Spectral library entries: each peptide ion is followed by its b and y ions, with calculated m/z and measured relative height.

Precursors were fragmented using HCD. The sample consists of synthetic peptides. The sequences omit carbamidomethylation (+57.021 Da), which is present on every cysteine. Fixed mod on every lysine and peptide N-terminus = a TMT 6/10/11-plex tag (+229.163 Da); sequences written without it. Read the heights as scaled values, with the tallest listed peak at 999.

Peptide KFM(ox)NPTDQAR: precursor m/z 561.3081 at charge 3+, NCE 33
- ion 175.119: 390 y1+
- ion 246.156: 30 y2+
- ion 294.218: 180 b1++
- ion 344.175: 70 y6++
- ion 367.752: 160 b2++
- ion 374.215: 999 y3+
- ion 441.270: 160 b3++
- ion 489.242: 60 y4+
- ion 498.291: 350 b4++
- ion 546.817: 10 b5++
- ion 587.428: 40 b1+
- ion 597.341: 80 b6++
- ion 654.855: 729 b7++
- ion 687.342: 380 y6+
- ion 718.884: 140 b8++
- ion 734.497: 10 b2+
- ion 754.403: 120 b9++
- ion 801.385: 110 y7+
- ion 1095.489: 20 y9+

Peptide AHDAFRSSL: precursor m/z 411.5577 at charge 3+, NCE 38
- ion 110.071: 999 imm. H
- ion 132.102: 130 y1+
- ion 219.134: 70 y2+
- ion 219.637: 899 b2++
- ion 277.150: 669 b3++
- ion 301.207: 889 b1+
- ion 312.669: 120 b4++
- ion 438.266: 300 b2+
- ion 462.267: 140 y4+
- ion 464.254: 60 b6++
- ion 466.733: 40 y8++
- ion 551.286: 30 b8++
- ion 553.293: 160 b3+
- ion 609.336: 340 y5+
- ion 624.330: 80 b4+
- ion 680.373: 410 y6+
- ion 771.399: 20 b5+
- ion 795.400: 280 y7+

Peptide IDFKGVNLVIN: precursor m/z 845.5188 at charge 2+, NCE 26
- ion 246.145: 20 y2+
- ion 343.254: 20 b1+
- ion 458.281: 90 b2+
- ion 559.852: 30 b6++
- ion 616.882: 80 y9++
- ion 673.416: 320 b8++
- ion 722.950: 999 b9++
- ion 779.492: 999 b10++
- ion 962.608: 20 b4+
- ion 1085.688: 10 y8+
- ion 1118.697: 20 b6+
- ion 1232.756: 100 y9+
- ion 1345.824: 20 b8+
- ion 1347.783: 30 y10+
- ion 1444.893: 40 b9+

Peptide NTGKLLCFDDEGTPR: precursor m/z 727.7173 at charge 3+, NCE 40
- ion 175.119: 380 y1+
- ion 272.172: 370 y2+
- ion 344.213: 340 b1+
- ion 373.219: 40 y3+
- ion 430.241: 320 y4+
- ion 430.274: 190 b4++
- ion 445.261: 120 b2+
- ion 486.816: 390 b5++
- ion 502.282: 100 b3+
- ion 543.358: 350 b6++
- ion 559.283: 999 y5+
- ion 623.373: 220 b7++
- ion 674.310: 539 y6+
- ion 696.907: 40 b8++
- ion 754.421: 260 b9++
- ion 789.337: 100 y7+
- ion 811.934: 490 b10++
- ion 840.435: 20 y12++
- ion 859.540: 50 b4+
- ion 868.946: 50 y13++
- ion 876.456: 120 b11++
- ion 904.966: 100 b12++
- ion 919.469: 60 y14++
- ion 936.406: 120 y8+
- ion 955.490: 10 b13++
- ion 972.624: 30 b5+
- ion 1004.017: 90 b14++
- ion 1085.708: 30 b6+
- ion 1096.436: 200 y9+
- ion 1209.521: 150 y10+
- ion 1322.604: 90 y11+

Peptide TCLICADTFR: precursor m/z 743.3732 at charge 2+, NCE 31
- ion 175.119: 260 y1+
- ion 322.187: 60 y2+
- ion 331.218: 190 b1+
- ion 423.235: 999 y3+
- ion 491.249: 130 b2+
- ion 538.262: 20 y4+
- ion 604.333: 180 b3+
- ion 609.299: 30 y5+
- ion 717.417: 370 b4+
- ion 769.330: 180 y6+
- ion 877.447: 150 b5+
- ion 882.414: 130 y7+
- ion 948.484: 100 b6+
- ion 995.498: 90 y8+
- ion 1063.511: 859 b7+
- ion 1155.529: 200 y9+
- ion 1164.559: 160 b8+
- ion 1311.627: 90 b9+

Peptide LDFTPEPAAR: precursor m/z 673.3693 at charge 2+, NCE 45
- ion 175.119: 999 y1+
- ion 246.156: 120 y2+
- ion 317.193: 40 y3+
- ion 343.254: 260 b1+
- ion 414.246: 929 y4+
- ion 458.281: 809 b2+
- ion 543.289: 10 y5+
- ion 605.350: 230 b3+
- ion 640.341: 130 y6+
- ion 706.397: 240 b4+
- ion 741.389: 30 y7+
- ion 803.450: 10 b5+
- ion 888.457: 170 y8+
- ion 932.493: 90 b6+
- ion 1003.484: 30 y9+

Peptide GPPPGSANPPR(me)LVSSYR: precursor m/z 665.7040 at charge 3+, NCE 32
- ion 175.119: 819 y1+
- ion 287.192: 989 b1+
- ion 384.244: 290 b2+
- ion 512.246: 70 y4+
- ion 544.814: 270 y9++
- ion 611.315: 180 y5+
- ion 635.371: 280 b5+
- ion 636.357: 130 b11++
- ion 637.354: 90 y11++
- ion 709.381: 80 y13++
- ion 722.403: 210 b6+
- ion 724.399: 230 y6+
- ion 742.433: 90 b13++
- ion 757.907: 270 y14++
- ion 785.949: 100 b14++
- ion 793.441: 300 b7+
- ion 806.434: 410 y15++
- ion 829.465: 270 b15++
- ion 854.960: 999 y16++
- ion 907.484: 739 b8+
- ion 910.996: 589 b16++

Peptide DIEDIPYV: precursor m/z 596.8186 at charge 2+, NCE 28
- ion 118.086: 20 y1+
- ion 281.150: 110 y2+
- ion 345.197: 10 b1+
- ion 378.202: 619 y3+
- ion 458.281: 20 b2+
- ion 587.324: 30 b3+
- ion 702.351: 749 b4+
- ion 815.435: 999 b5+
- ion 1075.551: 30 b7+

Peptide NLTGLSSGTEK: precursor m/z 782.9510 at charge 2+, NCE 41
- ion 344.213: 999 b1+
- ion 376.276: 430 y1+
- ion 457.297: 390 b2+
- ion 505.318: 140 y2+
- ion 558.345: 230 b3+
- ion 606.366: 80 y3+
- ion 615.366: 370 b4+
- ion 663.387: 140 y4+
- ion 728.450: 150 b5+
- ion 750.419: 140 y5+
- ion 815.482: 90 b6+
- ion 837.452: 190 y6+
- ion 902.514: 40 b7+
- ion 950.536: 40 y7+
- ion 959.536: 40 b8+
- ion 1007.557: 90 y8+
- ion 1060.584: 10 b9+
- ion 1108.605: 70 y9+
- ion 1189.626: 20 b10+
- ion 1221.689: 20 y10+